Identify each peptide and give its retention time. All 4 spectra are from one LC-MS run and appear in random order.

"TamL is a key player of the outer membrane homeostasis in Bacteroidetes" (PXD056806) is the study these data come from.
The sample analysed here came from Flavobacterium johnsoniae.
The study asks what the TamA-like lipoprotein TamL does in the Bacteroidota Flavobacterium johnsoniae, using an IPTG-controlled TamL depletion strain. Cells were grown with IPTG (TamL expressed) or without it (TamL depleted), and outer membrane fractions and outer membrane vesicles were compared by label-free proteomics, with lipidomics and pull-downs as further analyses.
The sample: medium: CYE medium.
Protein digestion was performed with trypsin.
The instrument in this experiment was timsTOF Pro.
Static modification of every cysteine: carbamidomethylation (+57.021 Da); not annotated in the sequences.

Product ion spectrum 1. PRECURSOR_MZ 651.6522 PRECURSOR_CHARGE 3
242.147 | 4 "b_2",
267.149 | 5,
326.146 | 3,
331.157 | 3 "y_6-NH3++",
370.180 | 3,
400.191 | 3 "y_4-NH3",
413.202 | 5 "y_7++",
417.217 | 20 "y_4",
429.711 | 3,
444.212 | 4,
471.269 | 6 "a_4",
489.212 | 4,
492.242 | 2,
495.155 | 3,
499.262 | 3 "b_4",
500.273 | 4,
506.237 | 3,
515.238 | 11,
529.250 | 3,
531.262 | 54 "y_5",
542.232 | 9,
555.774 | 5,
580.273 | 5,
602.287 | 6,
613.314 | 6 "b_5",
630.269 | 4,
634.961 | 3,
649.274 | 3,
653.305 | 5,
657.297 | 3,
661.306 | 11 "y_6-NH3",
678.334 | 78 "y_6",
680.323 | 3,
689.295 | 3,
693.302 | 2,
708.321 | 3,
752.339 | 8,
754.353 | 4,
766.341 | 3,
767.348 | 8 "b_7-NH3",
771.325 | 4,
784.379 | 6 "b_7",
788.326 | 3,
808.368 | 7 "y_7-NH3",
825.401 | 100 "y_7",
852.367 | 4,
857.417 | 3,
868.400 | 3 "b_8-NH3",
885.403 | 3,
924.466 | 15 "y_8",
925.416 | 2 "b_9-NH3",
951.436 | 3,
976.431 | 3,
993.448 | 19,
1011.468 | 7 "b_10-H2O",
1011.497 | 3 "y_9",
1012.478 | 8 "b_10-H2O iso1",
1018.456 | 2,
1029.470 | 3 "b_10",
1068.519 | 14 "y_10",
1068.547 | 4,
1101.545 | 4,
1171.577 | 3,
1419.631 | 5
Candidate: IQAWNNGTGSVFFNGANR
Reliability: 99%
Eluted at 66.2 min

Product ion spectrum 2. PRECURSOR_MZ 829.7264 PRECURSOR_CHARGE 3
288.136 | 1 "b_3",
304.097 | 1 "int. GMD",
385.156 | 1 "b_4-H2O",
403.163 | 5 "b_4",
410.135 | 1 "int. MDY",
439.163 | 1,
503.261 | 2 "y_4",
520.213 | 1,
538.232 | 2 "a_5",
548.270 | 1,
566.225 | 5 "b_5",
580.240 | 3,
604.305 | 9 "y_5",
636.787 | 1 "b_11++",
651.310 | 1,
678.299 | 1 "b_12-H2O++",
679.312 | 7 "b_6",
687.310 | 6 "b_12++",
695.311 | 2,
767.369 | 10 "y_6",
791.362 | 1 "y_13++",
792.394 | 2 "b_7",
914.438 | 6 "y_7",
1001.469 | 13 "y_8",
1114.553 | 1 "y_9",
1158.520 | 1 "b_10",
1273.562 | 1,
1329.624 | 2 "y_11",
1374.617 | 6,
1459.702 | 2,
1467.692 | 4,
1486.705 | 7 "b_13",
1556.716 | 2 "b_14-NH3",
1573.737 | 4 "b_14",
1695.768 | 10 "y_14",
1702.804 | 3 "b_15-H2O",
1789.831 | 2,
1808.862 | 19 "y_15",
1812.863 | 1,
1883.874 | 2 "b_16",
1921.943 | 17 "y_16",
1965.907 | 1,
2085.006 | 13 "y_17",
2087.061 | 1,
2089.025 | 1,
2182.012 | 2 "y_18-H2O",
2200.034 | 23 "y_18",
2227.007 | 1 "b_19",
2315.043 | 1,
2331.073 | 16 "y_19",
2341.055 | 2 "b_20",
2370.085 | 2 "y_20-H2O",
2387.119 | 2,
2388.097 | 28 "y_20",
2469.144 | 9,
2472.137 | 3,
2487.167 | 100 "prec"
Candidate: VGMDYLINDHNTLSFYTNQNK
Reliability: 99%
Eluted at 72.0 min

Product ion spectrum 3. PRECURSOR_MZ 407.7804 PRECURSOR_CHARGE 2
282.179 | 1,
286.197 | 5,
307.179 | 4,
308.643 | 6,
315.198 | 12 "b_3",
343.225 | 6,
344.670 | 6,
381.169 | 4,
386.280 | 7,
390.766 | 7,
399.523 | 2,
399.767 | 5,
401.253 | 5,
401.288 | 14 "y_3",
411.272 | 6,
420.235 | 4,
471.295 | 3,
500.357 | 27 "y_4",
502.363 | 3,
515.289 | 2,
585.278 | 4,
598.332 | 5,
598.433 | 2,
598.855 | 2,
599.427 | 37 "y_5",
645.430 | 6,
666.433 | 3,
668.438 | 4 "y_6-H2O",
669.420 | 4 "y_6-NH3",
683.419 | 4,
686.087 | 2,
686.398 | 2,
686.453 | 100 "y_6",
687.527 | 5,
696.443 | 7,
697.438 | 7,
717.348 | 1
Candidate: KSVVIIR
Reliability: 95%
Eluted at 18.4 min

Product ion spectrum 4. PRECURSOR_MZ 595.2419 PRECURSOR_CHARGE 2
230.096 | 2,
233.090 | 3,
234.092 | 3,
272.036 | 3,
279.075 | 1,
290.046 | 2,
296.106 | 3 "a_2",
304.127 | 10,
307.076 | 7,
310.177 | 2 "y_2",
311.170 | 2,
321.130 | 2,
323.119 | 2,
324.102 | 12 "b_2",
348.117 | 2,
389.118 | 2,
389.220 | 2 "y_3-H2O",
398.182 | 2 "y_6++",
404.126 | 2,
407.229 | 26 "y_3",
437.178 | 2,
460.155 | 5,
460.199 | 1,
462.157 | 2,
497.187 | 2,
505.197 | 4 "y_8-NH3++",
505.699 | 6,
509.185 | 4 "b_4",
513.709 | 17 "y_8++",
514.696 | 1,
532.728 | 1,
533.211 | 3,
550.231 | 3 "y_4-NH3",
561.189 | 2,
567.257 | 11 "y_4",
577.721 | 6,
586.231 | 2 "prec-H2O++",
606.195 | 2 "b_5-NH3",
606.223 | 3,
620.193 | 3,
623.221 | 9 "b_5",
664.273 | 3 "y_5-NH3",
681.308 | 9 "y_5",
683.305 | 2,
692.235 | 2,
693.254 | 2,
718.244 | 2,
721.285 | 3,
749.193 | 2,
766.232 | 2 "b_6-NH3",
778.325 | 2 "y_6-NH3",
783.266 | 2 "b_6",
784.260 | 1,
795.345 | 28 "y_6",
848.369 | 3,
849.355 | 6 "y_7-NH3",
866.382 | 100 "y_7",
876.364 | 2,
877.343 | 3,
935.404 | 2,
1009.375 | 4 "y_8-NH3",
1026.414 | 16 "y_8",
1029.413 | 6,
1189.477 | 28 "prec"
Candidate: YCANNCPYK
Reliability: 99%
Eluted at 11.4 min